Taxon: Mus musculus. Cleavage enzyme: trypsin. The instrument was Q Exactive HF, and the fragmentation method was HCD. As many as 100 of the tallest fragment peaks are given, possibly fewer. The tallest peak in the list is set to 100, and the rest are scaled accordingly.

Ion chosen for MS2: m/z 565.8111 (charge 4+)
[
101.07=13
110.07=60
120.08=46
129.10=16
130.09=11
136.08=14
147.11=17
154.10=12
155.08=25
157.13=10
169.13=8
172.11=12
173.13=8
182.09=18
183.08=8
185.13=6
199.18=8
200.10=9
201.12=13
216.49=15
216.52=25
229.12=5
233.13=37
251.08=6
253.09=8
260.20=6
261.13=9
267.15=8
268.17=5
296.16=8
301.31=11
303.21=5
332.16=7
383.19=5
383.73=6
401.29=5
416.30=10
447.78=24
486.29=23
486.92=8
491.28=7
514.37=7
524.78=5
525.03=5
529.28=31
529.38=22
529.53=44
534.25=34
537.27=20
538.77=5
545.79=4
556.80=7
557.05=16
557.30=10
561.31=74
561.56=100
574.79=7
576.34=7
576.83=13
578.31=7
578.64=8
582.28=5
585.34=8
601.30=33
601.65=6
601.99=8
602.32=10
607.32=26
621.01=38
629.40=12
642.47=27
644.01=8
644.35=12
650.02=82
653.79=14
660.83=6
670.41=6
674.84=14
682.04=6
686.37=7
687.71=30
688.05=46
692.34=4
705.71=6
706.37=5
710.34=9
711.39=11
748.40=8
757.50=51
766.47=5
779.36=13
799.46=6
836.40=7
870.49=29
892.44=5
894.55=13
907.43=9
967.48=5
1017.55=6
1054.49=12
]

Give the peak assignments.
  147.11 y1+ +K
  303.21 y2+ +R
  416.30 y3+ +I
  529.38 y4+ +L
  642.47 y5+ +I
  757.50 y6+ +D
  894.55 y7+ +H
  447.78 y7++
  585.34 y9++ +QF
  686.37 y11++ +SD
  621.01 y15+++
  650.02 y16+++ +S
  687.71 y17+++ +L
  711.39 y18+++ +A
  200.10 b2+ +QA
  129.10 y1-H2O+
  130.09 y1-NH3+
  576.34 y9-H2O++
  576.83 y9-NH3++
  182.09 b2-H2O+
  183.08 b2-NH3+
  296.16 b3-NH3+
  383.19 b4-NH3+
  537.27 b10-H2O++
  601.30 b11-H2O++
  674.84 b12-H2O++
  101.07 a1+
  172.11 a2+
  561.31 prec-H2O++++
  561.56 prec-NH3++++
  157.13 AL-CO internal
  173.13 LS-CO internal
  185.13 AL internal
  201.12 LS internal
  229.12 DI internal
  253.09 HD internal
  110.07 Imm-H
  120.08 Imm-F
  136.08 Imm-Y
  688.05 y17+++ isotope

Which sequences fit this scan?
QALSGYRLSDQFHDILIRK [0.99]

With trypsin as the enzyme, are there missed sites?
n = 2; after R7 and R18.

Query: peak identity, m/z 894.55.
Assignment for m/z 894.55: y7+, i.e. the last 7 residues (HDILIRK), charge 1+.

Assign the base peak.
The identity of the m/z 561.56 peak is prec-NH3++++: the whole peptide after loss of ammonia.

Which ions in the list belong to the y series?
y1, y2, y3, y4, y5, y6, y7, y9, y11, y15, y16, y17 and y18.